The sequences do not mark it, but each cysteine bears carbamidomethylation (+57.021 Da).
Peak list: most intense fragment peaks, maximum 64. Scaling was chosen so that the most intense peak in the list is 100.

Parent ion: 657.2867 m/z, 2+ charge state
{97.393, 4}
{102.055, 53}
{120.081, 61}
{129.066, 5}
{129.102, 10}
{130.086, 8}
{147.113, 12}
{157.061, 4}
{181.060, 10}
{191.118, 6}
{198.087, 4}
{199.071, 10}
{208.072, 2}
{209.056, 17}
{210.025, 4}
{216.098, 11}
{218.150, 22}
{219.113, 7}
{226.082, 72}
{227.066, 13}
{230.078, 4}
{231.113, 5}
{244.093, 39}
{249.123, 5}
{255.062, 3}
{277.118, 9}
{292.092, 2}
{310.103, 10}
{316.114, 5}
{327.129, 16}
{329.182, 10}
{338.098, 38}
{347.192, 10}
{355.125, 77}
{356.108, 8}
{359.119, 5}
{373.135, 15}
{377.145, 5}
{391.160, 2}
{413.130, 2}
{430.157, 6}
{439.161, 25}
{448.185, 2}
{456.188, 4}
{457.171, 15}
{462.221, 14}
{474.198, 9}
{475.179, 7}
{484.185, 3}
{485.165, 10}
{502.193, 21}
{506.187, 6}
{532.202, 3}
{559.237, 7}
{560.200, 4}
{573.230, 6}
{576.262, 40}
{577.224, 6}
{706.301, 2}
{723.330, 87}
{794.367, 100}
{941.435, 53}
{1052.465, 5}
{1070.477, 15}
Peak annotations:
mz,ion
147.113,y1 +K
218.150,y2 +A
347.192,y3 +E
462.221,y4 +D
576.262,y5 +N
723.330,y6 +F
794.367,y7 +A
941.435,y8 +F
1070.477,y9 +E
244.093,b2 +EN
373.135,b3 +E
129.102,y1-H2O
130.086,y1-NH3
329.182,y3-H2O
559.237,y5-NH3
706.301,y6-NH3
1052.465,y9-H2O
226.082,b2-H2O
227.066,b2-NH3
355.125,b3-H2O
356.108,b3-NH3
502.193,b4-H2O
573.230,b5-H2O
102.055,a1
216.098,a2
191.118,internal FA-CO
219.113,internal FA
230.078,internal ND
249.123,internal EF-CO
277.118,internal EF
316.114,internal DEA
359.119,internal NDE
377.145,internal FND
391.160,internal NEF
430.157,internal NDEA
448.185,internal AFND
506.187,internal FNDE
120.081,Imm-F
Best candidate: ENEFAFNDEAK (near certain, 99%)
Elemental formula: C57H80N14O22
Calculated monoisotopic mass: 1312.5572 Da
Explained intensity: 79%
Cleavages seen: 9 of 10
From protein: inorganic diphosphatase (PLOB_00001325, A0ABN8Q2F2)
Species: Porites lobata
Precursor neutral mass: 1312.559 Da
Order not shown by the fragments: E1-N2

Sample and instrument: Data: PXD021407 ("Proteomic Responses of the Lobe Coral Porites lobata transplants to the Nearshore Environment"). The sample was sourced from Porites lobata. The sample: material: coral fragment; extract: host S9 post-mitochondrial protein fraction, tryptic digest. The peptides result from digestion with trypsin. MS2 spectra: HCD, acquired on Q Exactive.